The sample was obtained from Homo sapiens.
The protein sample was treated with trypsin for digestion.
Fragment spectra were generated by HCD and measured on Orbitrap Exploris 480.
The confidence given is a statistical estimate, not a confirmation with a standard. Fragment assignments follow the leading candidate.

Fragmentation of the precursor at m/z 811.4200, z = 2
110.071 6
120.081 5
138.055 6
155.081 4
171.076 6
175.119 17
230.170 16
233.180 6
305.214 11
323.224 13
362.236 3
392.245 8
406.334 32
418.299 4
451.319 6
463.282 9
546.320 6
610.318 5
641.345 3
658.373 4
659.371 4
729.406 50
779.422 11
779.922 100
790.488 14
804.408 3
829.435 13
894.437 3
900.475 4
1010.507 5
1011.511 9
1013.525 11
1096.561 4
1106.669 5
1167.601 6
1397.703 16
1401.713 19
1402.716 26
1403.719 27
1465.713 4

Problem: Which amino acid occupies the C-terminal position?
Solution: It is arginine (R).

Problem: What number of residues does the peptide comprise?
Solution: 12 residues.

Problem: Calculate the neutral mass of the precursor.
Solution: Taking the proton mass 1.00728 off the m/z and then multiplying by 2 gives 1620.825 Da.

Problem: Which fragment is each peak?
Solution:
mz,ion
175.119,y1+ +R
658.373,y5+
729.406,y6+ +A
392.245,b1+ +[TMTpro]-S
463.282,b2+ +A
610.318,b3+ +M[Oxidation]
641.345,y5-NH3+
546.320,b3-CH4SO+
829.435,b6-CH4SO+
900.475,b7-CH4SO+
779.422,parent-CH4SO++
305.214,cleaved tag

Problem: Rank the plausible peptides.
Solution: {"[TMTpro]-SAM[Oxidation]PADAPLC[Carbamidomethyl]LR": "secure, 99%"}

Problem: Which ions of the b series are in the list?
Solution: b1, b2 and b3.

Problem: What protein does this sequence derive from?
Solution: Fibromodulin (FMOD, Q06828), residues 358 to 369.

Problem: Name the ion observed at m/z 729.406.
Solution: That's y6+ at m/z 729.406, in other words the last 6 residues (APLCLR), charge 1+.